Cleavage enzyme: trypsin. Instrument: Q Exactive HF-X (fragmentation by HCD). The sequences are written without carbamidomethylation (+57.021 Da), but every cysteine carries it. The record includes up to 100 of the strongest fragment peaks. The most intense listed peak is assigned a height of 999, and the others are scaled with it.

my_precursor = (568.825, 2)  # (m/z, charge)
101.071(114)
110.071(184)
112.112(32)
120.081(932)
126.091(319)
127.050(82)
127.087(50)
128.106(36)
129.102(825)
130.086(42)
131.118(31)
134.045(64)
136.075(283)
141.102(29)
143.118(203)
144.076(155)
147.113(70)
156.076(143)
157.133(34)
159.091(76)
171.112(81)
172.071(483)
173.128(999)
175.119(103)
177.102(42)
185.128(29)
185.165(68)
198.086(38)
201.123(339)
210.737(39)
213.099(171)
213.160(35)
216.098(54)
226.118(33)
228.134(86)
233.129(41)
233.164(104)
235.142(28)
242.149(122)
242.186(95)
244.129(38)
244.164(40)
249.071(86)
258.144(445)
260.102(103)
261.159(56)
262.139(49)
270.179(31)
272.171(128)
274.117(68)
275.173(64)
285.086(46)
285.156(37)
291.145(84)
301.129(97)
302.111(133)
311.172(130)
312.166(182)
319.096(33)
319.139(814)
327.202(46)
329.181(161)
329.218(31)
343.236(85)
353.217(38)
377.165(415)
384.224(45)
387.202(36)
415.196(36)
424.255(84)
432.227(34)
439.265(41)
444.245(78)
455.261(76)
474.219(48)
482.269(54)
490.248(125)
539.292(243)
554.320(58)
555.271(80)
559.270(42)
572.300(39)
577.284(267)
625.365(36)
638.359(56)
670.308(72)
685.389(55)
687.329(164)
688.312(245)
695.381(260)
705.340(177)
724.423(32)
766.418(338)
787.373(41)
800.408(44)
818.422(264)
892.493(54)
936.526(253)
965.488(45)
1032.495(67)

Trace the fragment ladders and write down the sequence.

Precursor m/z 568.825 at 2+ works out to 1135.635 Da neutral mass.

The y-ion series, read from the C-terminus, with a start of 19.018 (water plus a proton):
y1 156.076: +137.058 = H
y2 213.099: +57.023 = G
y3 312.166: +99.067 = V
y? 482.269: +170.103 = perhaps A + V, or G + L/I (order unknown)
y? 539.292: +57.023 = G
y? 638.359: +99.067 = V
y? 695.381: +57.022 = G
y? 766.418: +71.037 = A
y? 936.526: +170.108 = perhaps A + V, or G + L/I (order unknown)
From: last y ion; to: whole peptide (MH+); difference: 200.12 = perhaps L/I + S, or T + V (order unknown)

b ions, from the N-terminus, starting at a proton (1.007):
b2 201.123: +200.116 = perhaps L/I + S, or T + V (order unknown)
b3 258.144: +57.021 = G

From b 258.144, y 766.418 and the neutral mass: 113.09 = L/I

Combined: [200.116]GLAGVG[170.103]VGH. These steps give only the mass of each gap. I and L are not distinguished.

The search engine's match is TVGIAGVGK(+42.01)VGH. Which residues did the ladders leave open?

TV accounts for the 200.116 gap (calc. 200.116).
K(+42.01) accounts for the 170.103 gap (calc. 170.106).
Whole peptide: calculated 1135.635 Da, measured 1135.635.

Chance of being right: 99%
Fragment matches:
m/z 156.08: y1
m/z 213.10: y2
m/z 312.17: y3
m/z 482.27: y4
m/z 539.29: y5
m/z 638.36: y6
m/z 695.38: y7
m/z 766.42: y8
m/z 936.53: y10
m/z 201.12: b2
m/z 258.14: b3
m/z 311.17: y6-NH3^2
m/z 353.22: b4-H2O
m/z 424.26: b5-H2O
m/z 173.13: a2
m/z 228.13: AGV internal
m/z 242.15: GIA internal
m/z 270.18: VGI internal
m/z 285.16: AGVG internal
m/z 327.20: VGK(+42.01) internal
m/z 384.22: GVGK(+42.01) internal
m/z 110.07: immonium H
m/z 126.09: immonium K(ac)-NH3
m/z 143.12: immonium K(ac)